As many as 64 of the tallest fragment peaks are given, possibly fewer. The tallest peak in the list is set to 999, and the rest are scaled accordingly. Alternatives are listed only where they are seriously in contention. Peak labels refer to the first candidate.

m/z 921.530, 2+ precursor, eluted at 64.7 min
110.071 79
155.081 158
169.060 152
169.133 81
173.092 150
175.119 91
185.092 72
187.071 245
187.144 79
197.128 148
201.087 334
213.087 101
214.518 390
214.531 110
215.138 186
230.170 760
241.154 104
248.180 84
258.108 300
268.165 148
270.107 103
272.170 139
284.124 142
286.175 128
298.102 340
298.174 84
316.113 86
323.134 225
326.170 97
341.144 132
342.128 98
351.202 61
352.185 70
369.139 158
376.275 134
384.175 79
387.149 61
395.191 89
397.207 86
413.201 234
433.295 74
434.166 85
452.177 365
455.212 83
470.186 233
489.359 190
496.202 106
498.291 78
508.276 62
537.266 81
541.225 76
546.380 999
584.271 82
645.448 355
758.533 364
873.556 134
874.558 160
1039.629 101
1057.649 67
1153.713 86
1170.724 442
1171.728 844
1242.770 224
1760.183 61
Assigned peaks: 489.359 = y2 +K[+229.1629]I; 546.380 = y3 +G; 645.448 = y4 +V; 758.533 = y5 +L; 873.556 = y6 +D; 1170.724 = y9 +PSL; 187.071 = b2 +EG; 316.113 = b3 +E; 387.149 = b4 +A; 1153.713 = y9-NH3; 169.060 = b2-H2O; 298.102 = b3-H2O; 369.139 = b4-H2O; 470.186 = b5-H2O; 258.108 = int GEA; 268.165 = int ATL-H2O; 286.175 = int ATL; 298.174 = int PSL; 413.201 = int PSLD; 230.170 = cleaved tag
Candidate: EGEATLAPSLDLVGK[+229.1629]I
How sure: 90%
Mods: a TMT 6/10/11-plex tag on K15; Molecular formula: C79[13C]4H141N18[15N]O27; Calculated mass: 1841.0349 Da; Matched intensity: 47%; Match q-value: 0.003

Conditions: Proteolysis was carried out with trypsin.